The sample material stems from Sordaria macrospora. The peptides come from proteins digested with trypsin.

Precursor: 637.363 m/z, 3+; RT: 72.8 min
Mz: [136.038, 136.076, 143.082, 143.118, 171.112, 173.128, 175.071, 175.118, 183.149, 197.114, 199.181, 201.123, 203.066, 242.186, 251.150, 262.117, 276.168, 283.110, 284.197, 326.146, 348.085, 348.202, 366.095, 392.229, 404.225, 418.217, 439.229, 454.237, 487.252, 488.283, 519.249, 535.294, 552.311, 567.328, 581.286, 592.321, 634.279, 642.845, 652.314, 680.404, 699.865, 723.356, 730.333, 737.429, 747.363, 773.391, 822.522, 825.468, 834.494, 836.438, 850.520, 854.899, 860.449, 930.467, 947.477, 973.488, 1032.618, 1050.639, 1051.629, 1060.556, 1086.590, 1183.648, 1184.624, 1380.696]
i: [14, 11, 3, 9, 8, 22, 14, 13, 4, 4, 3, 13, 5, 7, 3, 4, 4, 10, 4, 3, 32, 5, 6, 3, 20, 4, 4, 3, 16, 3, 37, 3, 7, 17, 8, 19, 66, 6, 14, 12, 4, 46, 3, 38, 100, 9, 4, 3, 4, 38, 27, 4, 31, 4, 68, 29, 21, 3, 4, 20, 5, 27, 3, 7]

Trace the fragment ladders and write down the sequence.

A neutral mass of 1909.067 Da follows from the precursor at m/z 637.363 with charge 3+.

y series, read from the C-terminus, beginning at water plus a proton (19.018):
y1 175.118: +156.100 = R
y2 276.168: +101.050 = T
y3 404.225: +128.057 = Q
y4 519.249: +115.024 = D
y5 634.279: +115.030 = D
y6 747.363: +113.084 = L/I
y7 860.449: +113.086 = L/I
y8 947.477: +87.028 = S
y9 1060.556: +113.079 = L/I
Intact peptide (MH+) less the final y ion: 849.52 = unidentified residues

Beginning at a proton (1.007), read the b ions from the N-terminus:
b2 171.112: +170.105 = a mass that would fit A + V, or G + L/I
b3 284.197: +113.085 = L/I
b? 680.404: +396.207 = unidentified residues
b? 737.429: +57.025 = G
b? 850.520: +113.091 = L/I
b? 1050.639: +200.119 = a mass that would fit L/I + S, or T + V

These steps get as far as <gap 170.105>L<gap 396.207>GLLSLLDDQTR, leaving the gaps open. Any L could be I.

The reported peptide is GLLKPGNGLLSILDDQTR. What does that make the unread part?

GL accounts for the 170.105 gap (calc. 170.106).
KPGN accounts for the 396.207 gap (calc. 396.212).
Whole peptide: calculated 1909.063 Da, measured 1909.067.

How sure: confident, 99%
Peak identities: [(747.363, "y6+"), (947.477, "y8+"), (634.279, "y5+"), (737.429, "b8+"), (519.249, "y4+"), (860.449, "y7+"), (850.520, "b9+"), (173.128, "int LS-CO"), (1032.618, "b11-H2O+"), (1060.556, "y9+"), (404.225, "y3+"), (175.118, "y1+"), (201.123, "int LS"), (680.404, "b7+"), (143.118, "a2+"), (171.112, "b2+"), (242.186, "int LK"), (552.311, "int PGNGLL"), (439.229, "int PGNGL"), (930.467, "y8-NH3+"), (284.197, "b3+"), (276.168, "y2+"), (822.522, "a9+"), (1050.639, "b11+"), (730.333, "y6-NH3+"), (326.146, "int PGNG")]